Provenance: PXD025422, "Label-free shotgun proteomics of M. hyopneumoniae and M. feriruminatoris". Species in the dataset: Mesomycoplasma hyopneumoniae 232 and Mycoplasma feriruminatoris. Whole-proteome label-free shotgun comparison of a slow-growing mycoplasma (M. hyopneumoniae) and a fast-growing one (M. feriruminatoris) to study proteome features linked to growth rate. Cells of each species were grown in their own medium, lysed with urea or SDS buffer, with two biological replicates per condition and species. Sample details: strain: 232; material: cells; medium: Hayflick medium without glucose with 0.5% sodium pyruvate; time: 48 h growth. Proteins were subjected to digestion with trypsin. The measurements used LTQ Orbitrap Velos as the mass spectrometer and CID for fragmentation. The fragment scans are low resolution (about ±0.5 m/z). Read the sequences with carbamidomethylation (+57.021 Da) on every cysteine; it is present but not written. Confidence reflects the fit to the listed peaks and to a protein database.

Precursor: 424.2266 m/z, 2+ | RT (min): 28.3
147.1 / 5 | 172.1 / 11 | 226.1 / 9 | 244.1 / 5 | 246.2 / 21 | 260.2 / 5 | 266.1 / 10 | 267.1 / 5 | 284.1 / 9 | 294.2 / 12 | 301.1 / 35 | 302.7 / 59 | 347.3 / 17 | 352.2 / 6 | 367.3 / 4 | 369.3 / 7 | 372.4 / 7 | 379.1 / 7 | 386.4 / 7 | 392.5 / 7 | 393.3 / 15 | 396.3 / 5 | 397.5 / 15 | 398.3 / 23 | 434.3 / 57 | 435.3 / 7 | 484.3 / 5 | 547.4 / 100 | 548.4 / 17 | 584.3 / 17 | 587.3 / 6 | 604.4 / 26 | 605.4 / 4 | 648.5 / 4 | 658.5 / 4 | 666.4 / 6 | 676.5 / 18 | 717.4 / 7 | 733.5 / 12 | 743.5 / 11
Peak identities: 147.1 is y1; 260.2 is y2; 347.3 is y3; 434.3 is y4; 547.4 is y5; 676.5 is y6; 733.5 is y7; 367.3 is y7(2+); 172.1 is b2; 301.1 is b3; 658.5 is y6-18; 284.1 is b3-17; 396.3 is b4-18; 484.3 is b5-17; 435.3 is y4 isotope; 548.4 is y5 isotope
Best hit: NGEISSIK, probability 90%
Elemental formula: C35H62N10O14
Monoisotopic mass: 846.4447 Da
Bond coverage: 7 of 7
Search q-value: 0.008
Species: Mesomycoplasma hyopneumoniae
Precursor neutral mass: 846.439 Da
Order taken from the database: none